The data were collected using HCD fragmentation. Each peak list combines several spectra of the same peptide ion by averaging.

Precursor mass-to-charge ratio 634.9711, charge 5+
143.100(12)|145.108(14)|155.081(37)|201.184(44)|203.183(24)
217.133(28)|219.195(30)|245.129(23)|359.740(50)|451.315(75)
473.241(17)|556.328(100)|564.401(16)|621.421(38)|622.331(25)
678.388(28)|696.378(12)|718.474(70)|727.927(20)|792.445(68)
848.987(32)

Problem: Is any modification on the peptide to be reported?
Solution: Reportable modification: yes; an iTRAQ 8-plex tag on the N-terminus, an iTRAQ 8-plex tag on K5 and an iTRAQ 8-plex tag on K21.

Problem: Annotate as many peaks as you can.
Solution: 451.315: y1 +K[iTRAQ8plex], 564.401: y2 +I, 621.421: y3 +G, 718.474: y4 +P, 359.740: y4^2, 622.331: b3 +[iTRAQ8plex]-TTD, 556.328: b5^2 +GK[iTRAQ8plex], 678.388: b7^2 +PF, 727.927: b8^2 +V, 792.445: b9^2 +E, 848.987: b10^2 +L, 155.081: internal PG, 217.133: internal PF-28, 245.129: internal PF, 473.241: internal PFVE

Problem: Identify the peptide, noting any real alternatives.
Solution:
#1 [iTRAQ8plex]-TTDGK[iTRAQ8plex]PFVELLMENGVIPGIK[iTRAQ8plex]: 99%

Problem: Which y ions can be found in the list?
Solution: y1, y2, y3 and y4.

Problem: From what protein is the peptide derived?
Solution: Fructose-bisphosphate aldolase 5, cytosolic (FBA5, O65581), residues 83 to 103.